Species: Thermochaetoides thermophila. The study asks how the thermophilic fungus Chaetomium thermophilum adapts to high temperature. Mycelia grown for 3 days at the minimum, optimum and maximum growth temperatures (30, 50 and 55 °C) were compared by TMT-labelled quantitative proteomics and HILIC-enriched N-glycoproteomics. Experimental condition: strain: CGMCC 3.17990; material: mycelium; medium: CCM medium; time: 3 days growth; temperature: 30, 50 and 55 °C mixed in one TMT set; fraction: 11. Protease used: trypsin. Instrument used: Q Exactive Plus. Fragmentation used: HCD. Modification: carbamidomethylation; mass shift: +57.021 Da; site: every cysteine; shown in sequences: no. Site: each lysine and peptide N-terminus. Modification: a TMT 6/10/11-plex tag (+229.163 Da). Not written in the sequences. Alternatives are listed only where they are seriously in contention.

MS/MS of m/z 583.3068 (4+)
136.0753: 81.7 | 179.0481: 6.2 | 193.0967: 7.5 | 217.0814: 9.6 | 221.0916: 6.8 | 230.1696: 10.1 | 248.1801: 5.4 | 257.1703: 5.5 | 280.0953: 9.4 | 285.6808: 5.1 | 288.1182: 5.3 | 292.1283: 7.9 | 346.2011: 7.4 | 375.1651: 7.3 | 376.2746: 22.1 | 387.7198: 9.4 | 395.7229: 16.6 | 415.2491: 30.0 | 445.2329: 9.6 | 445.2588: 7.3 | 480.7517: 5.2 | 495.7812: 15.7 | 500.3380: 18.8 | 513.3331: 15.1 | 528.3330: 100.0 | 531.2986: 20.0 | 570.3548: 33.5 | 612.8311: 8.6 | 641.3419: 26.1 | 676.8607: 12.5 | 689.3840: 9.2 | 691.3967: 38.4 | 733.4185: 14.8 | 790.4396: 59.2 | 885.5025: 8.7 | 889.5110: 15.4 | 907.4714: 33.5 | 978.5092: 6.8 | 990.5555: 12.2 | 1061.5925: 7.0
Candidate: ANIYTDAAGYATVGYGHK (confidence 99%)
Modified residues: only the fixed ones | Elemental formula: C100[13C]8H162N24[15N]2O31 | Calculated mass: 2329.2108 Da | Precursor mass error: -5.5 ppm | Bonds covered: 15 of 17 | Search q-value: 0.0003 | Protein match: SH3b domain-containing protein (CTHT_0004310, G0RZV2) | Residues: 120-137 | Order not fixed by the main ion series: A1-N2, T5-D6
Matched peaks: 376.27 -> y1, 513.33 -> y2, 257.17 -> y2^2, 570.35 -> y3, 285.68 -> y3^2, 733.42 -> y4, 790.44 -> y5, 395.72 -> y5^2, 889.51 -> y6, 445.26 -> y6^2, 990.56 -> y7, 495.78 -> y7^2, 1061.59 -> y8, 531.30 -> y8^2, 612.83 -> y9^2, 641.34 -> y10^2, 676.86 -> y11^2, 415.25 -> b2, 528.33 -> b3, 691.40 -> b4, 907.47 -> b6, 978.51 -> b7, 500.34 -> a3, 193.10 -> internal-GY-CO, 217.08 -> internal-TD, 221.09 -> internal-GY, 288.12 -> internal-TDA, 292.13 -> internal-AGY, 136.08 -> imm(Y), 230.17 -> cleaved tag